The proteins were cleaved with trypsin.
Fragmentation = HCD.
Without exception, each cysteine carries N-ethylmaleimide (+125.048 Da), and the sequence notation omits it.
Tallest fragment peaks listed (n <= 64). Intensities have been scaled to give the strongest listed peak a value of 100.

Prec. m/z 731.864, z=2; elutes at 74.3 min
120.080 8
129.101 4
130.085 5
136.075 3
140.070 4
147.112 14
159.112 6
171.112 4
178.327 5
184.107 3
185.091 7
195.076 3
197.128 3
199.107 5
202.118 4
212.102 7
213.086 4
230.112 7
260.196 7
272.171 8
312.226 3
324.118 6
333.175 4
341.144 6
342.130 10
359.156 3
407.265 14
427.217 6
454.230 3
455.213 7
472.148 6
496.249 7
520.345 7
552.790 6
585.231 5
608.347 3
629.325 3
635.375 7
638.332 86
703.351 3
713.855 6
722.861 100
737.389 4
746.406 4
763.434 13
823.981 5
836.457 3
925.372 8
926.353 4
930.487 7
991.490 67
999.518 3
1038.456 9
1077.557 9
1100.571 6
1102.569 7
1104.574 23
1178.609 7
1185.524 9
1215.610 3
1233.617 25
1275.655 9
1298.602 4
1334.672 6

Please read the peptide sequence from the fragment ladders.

The uncharged mass of the precursor at m/z 731.864 (2+) is 1461.713 Da.

y ions: C-terminus first, starting mass water plus a proton (19.018):
y1 147.112: +128.094 = K
y2 260.196: +113.084 = L/I
y3 407.265: +147.069 = F
y4 520.345: +113.080 = L/I
y5 635.375: +115.030 = D
y6 763.434: +128.059 = Q
y7 991.490: +228.056 = C(+125.05)
y8 1104.574: +113.084 = L/I
y9 1233.617: +129.043 = E
y10 1334.672: +101.055 = T
Between the last y ion and the whole peptide (MH+): 128.05 = Q

b series, read from the N-terminus, beginning at a proton (1.007):
b2 230.112: +229.105 = a gap (could be Q + T, in either order)
b3 359.156: +129.044 = E

Matched to QTEICQDIFLK, 1461.717 Da calc. The steps do not tell L from I, so the letters chosen there are not shown by the ladders.

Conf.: 0.99
Peak labels: 147.112 [y1] | 260.196 [y2] | 407.265 [y3] | 520.345 [y4] | 635.375 [y5] | 763.434 [y6] | 991.490 [y7] | 496.249 [y7^2] | 1104.574 [y8] | 552.790 [y8^2] | 1233.617 [y9] | 1334.672 [y10] | 230.112 [b2] | 359.156 [b3] | 129.101 [y1-18] | 130.085 [y1-17] | 746.406 [y6-17] | 1215.610 [y9-18] | 212.102 [b2-18] | 213.086 [b2-17] | 341.144 [b3-18] | 342.130 [b3-17] | 454.230 [b4-18] | 455.213 [b4-17] | 925.372 [b7-18] | 926.353 [b7-17] | 1038.456 [b8-18] | 1185.524 [b9-18] | 1298.602 [b10-18] | 202.118 [a2] | 722.861 [parent-18^2] | 472.148 [int. CQD] | 585.231 [int. ICQD] | 120.080 [Imm-F]